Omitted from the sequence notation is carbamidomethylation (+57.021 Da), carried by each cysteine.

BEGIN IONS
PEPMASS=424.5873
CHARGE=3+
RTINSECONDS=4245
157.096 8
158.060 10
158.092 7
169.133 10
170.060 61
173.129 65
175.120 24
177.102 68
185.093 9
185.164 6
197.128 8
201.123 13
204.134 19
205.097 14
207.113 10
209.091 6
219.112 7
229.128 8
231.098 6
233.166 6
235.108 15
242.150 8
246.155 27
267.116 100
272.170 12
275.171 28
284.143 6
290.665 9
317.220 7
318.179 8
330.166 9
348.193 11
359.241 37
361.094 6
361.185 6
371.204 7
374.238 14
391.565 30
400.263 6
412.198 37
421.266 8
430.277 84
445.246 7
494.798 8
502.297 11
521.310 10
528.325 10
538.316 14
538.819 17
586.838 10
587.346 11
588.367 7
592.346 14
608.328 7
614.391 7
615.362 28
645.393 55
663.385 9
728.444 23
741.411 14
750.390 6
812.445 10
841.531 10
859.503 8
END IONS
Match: VPSFLISQKPR
Est. probability: 99%
Other contenders: none close
PTMs: none | Cleavages seen: 10 of 10 | Species: Aquifex aeolicus | Order not fixed by the main ion series: none
Annotation: 158.092 y1-NH3, 169.133 a2, 175.120 y1, 197.128 b2, 272.170 y2, 391.565 y10 3+, 400.263 y3, 421.266 y7 2+, 494.798 y8 2+, 528.325 y4, 538.316 y9 2+, 538.819 y9 2+ 13C, 586.838 y10 2+, 615.362 y5, 728.444 y6, 841.531 y7

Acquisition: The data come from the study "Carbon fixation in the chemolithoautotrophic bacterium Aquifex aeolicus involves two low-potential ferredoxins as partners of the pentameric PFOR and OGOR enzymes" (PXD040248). Derived from Aquifex aeolicus. Protease for the digest: trypsin. Setup: Q Exactive, HCD.